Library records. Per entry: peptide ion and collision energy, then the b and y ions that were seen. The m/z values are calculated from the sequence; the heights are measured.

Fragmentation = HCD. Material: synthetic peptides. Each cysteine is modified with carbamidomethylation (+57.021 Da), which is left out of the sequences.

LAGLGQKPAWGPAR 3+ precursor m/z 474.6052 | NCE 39
172.108	3 = y3(2+),
175.119	84 = y1,
185.128	30 = b2,
242.150	20 = b3,
400.230	15 = y4,
540.303	4 = b11(2+),
586.310	13 = y5,
619.344	9 = y12(2+),
654.862	7 = y13(2+),
657.347	9 = y6,
754.399	100 = y7,
882.494	12 = y8,
1067.574	7 = y10

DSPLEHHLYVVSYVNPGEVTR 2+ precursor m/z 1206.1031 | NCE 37
175.119	56 = y1,
300.119	24 = b3,
375.235	21 = y3,
658.352	77 = y6,
679.305	63 = b6,
772.395	34 = y7,
816.363	38 = b7,
929.448	36 = b8,
1034.526	19 = y9,
1092.511	36 = b9,
1121.559	71 = y10,
1220.627	87 = y11,
1319.695	54 = y12,
1482.759	100 = y13,
1595.843	77 = y14,
1732.902	52 = y15

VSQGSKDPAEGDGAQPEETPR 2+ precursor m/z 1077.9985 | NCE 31
175.119	3 = y1,
187.108	2 = b2,
272.172	18 = y2,
372.188	6 = b4,
373.219	17 = y3,
459.220	7 = b5,
502.262	10 = y4,
587.315	9 = b6,
631.305	4 = y5,
702.342	81 = b7,
727.331	6 = y14(2+),
728.357	66 = y6,
848.892	10 = y16(2+),
856.416	11 = y7,
870.432	5 = b9,
892.408	6 = y17(2+),
920.919	12 = y18(2+),
927.453	6 = y8,
984.474	56 = y9,
984.948	4 = y19(2+),
999.474	14 = b10,
1028.464	9 = y20(2+),
1056.496	5 = b11,
1099.501	9 = y10,
1156.523	39 = y11,
1171.523	15 = b12,
1285.566	13 = y12,
1299.581	4 = b14,
1427.640	14 = b15,
1453.655	100 = y14,
1568.682	25 = y15,
1696.777	4 = y16,
1840.831	3 = y18

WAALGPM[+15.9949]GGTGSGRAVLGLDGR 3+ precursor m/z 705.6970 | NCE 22
232.140	9 = y2,
258.124	23 = b2,
329.161	41 = b3,
442.245	18 = b4,
499.266	10 = b5,
517.273	2 = y5,
596.319	15 = b6,
630.357	2 = y6,
686.868	7 = y15(2+),
743.354	3 = b7,
743.367	3 = b16(2+),
799.909	2 = b17(2+),
808.912	49 = y17(2+),
828.420	2 = b18(2+),
837.423	100 = y18(2+),
893.965	41 = y19(2+),
929.484	34 = y20(2+),
942.475	5 = b20(2+),
958.445	11 = b10,
965.002	8 = y21(2+)

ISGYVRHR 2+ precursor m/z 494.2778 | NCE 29
175.119	100 = y1,
201.123	40 = b2,
258.145	4 = b3,
312.178	17 = y2,
365.709	3 = y5(2+),
394.220	12 = y6(2+),
437.736	23 = y7(2+),
520.277	29 = b5,
567.347	4 = y4,
676.378	26 = b6,
813.437	56 = b7

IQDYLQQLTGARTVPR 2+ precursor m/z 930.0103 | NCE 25
175.119	2 = y1,
242.150	2 = b2,
272.172	11 = y2,
357.177	3 = b3,
371.240	2 = y3,
472.288	3 = y4,
520.240	3 = b4,
633.324	1 = b5,
751.926	100 = y13(2+),
761.383	2 = b6,
809.439	8 = y14(2+),
873.468	3 = y15(2+),
1587.849	5 = b14

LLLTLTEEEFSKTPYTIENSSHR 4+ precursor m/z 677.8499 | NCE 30
175.119	18 = y1,
227.175	100 = b2,
300.646	5 = y5(2+),
340.259	17 = b3,
486.242	14 = y4,
507.255	17 = y13(3+),
600.285	31 = y5,
602.291	24 = y10(2+),
685.320	7 = y17(3+),
719.003	16 = y18(3+),
729.327	42 = y6,
756.697	11 = y19(3+),
760.379	20 = y13(2+),
828.075	17 = y21(3+),
833.913	18 = y14(2+),
842.411	22 = y7,
898.434	13 = y15(2+),
943.459	23 = y8,
962.955	23 = y16(2+),
1027.477	18 = y17(2+),
1078.000	31 = y18(2+),
1134.543	20 = y19(2+),
1185.066	8 = y20(2+),
1203.575	32 = y10

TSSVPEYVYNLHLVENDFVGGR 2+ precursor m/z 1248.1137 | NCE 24
175.119	1 = y1,
276.119	2 = b3,
289.162	8 = y3,
388.230	2 = y4,
535.299	13 = y5,
650.326	2 = y6,
764.369	12 = y7,
816.910	2 = y14(2+),
863.415	2 = b8,
893.411	19 = y8,
947.976	8 = y16(2+),
992.480	17 = y9,
1026.478	2 = b9,
1061.024	100 = y18(2+),
1105.564	17 = y10,
1110.558	5 = y19(2+),
1154.074	7 = y20(2+),
1242.623	28 = y11,
1253.605	9 = b11,
1355.707	7 = y12,
1390.664	8 = b12,
1469.750	11 = y13,
1503.748	8 = b13,
1602.816	7 = b14,
1632.813	15 = y14,
1731.859	7 = b15,
1731.881	7 = y15,
1960.929	2 = b17

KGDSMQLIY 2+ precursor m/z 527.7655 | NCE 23
182.081	94 = y1,
295.165	19 = y2,
301.151	1 = b3,
324.145	11 = b6(2+),
380.687	41 = b7(2+),
388.183	1 = b4,
408.249	1 = y3,
437.229	19 = b8(2+),
519.223	2 = b5,
647.282	25 = b6,
667.348	1 = y5,
760.366	100 = b7,
873.450	79 = b8

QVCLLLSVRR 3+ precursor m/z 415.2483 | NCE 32
166.114	1 = y2(2+),
175.119	20 = y1,
215.648	1 = y3(2+),
228.134	2 = b2,
259.164	6 = y4(2+),
315.706	19 = y5(2+),
331.220	2 = y2,
372.248	48 = y6(2+),
428.790	45 = y7(2+),
430.288	2 = y3,
508.805	100 = y8(2+),
517.320	10 = y4,
535.313	2 = b9(2+),
558.340	12 = y9(2+),
630.405	8 = y5,
743.489	4 = y6,
856.573	1 = y7

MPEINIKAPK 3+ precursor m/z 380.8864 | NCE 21
147.113	1 = y1,
222.152	1 = y4(2+),
229.101	1 = b2,
244.166	3 = y2,
278.694	1 = y5(2+),
315.203	3 = y3,
335.716	1 = y6(2+),
358.143	1 = b3,
392.258	2 = y7(2+),
443.298	2 = y4,
449.247	1 = b8(2+),
456.779	6 = y8(2+),
497.773	1 = b9(2+),
505.306	100 = y9(2+),
556.382	1 = y5,
585.270	1 = b5,
670.425	3 = y6,
698.354	1 = b6,
783.509	6 = y7,
826.449	1 = b7,
912.551	2 = y8

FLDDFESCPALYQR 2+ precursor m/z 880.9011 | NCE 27
175.119	10 = y1,
261.160	25 = b2,
303.178	16 = y2,
376.187	14 = b3,
466.241	38 = y3,
491.214	18 = b4,
579.325	10 = y4,
638.282	10 = b5,
650.362	4 = y5,
747.415	100 = y6,
767.325	10 = b6,
854.357	4 = b7,
907.445	43 = y7,
994.477	88 = y8,
1014.387	5 = b8,
1123.520	61 = y9,
1270.589	31 = y10,
1295.561	3 = b11,
1385.615	23 = y11,
1500.642	55 = y12,
1613.726	2 = y13

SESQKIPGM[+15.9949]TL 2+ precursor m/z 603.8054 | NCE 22
132.102	1 = y1,
217.082	21 = b2,
233.150	17 = y2,
304.114	4 = b3,
380.185	1 = y3,
432.173	5 = b4,
437.206	2 = y4,
452.252	1 = y8(2+),
487.734	7 = b9(2+),
495.768	19 = y9(2+),
534.259	100 = y5,
538.258	19 = b10(2+),
560.267	12 = b5,
647.343	8 = y6,
673.352	90 = b6,
770.404	4 = b7,
775.438	11 = y7,
827.426	2 = b8,
903.497	4 = y8,
974.461	18 = b9,
990.529	24 = y9,
1075.509	2 = b10